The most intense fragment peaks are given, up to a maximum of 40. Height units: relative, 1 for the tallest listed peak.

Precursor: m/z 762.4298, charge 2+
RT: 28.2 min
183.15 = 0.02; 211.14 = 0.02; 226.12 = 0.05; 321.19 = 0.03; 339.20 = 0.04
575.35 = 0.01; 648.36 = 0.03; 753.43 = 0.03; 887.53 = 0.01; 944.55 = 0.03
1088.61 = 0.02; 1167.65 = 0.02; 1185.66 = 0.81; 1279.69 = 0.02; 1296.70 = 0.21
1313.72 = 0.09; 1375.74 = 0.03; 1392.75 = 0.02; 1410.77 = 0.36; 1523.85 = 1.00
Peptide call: IPQPGSGPSKTSRVL
Confidence: 99%
Alternative assignments: -
Mods: none; Chemical formula: C66H114N20O21; Calculated monoisotopic mass: 1522.8467 Da; Precursor error: -1.1 ppm; Matched intensity: 99%; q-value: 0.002; Protein's organism: Homo sapiens; Precursor neutral mass: 1522.845 Da
Annotation: 1523.85 -> p | 1185.66 -> y12 | 1410.77 -> y14 | 1296.70 -> y13-NH3 | 1313.72 -> y13 | 226.12 -> int PQ | 339.20 -> b3 | 1375.74 -> b14-NH3 | 648.36 -> y13-H2O++ | 944.55 -> y9 | 753.43 -> p-H2O++ | 321.19 -> b3-H2O | 1088.61 -> y11 | 1167.65 -> y12-H2O | 211.14 -> b2 | 1392.75 -> b14 | 183.15 -> a2 | 887.53 -> y8 | 575.35 -> y5

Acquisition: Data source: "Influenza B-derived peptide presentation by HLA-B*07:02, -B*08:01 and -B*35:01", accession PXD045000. Material from Homo sapiens was analysed. The sample: strain: C1R.B*07:02; material: B-lymphoblastoid cells; genotype: transfected with HLA-B*07:02; treatment: uninfected; extract: HLA class I peptides immunopurified with W6/32 antibody; fraction: pool 2. Enzyme: none (no digestion step). The mass spectrometer used for acquisition was Q Exactive.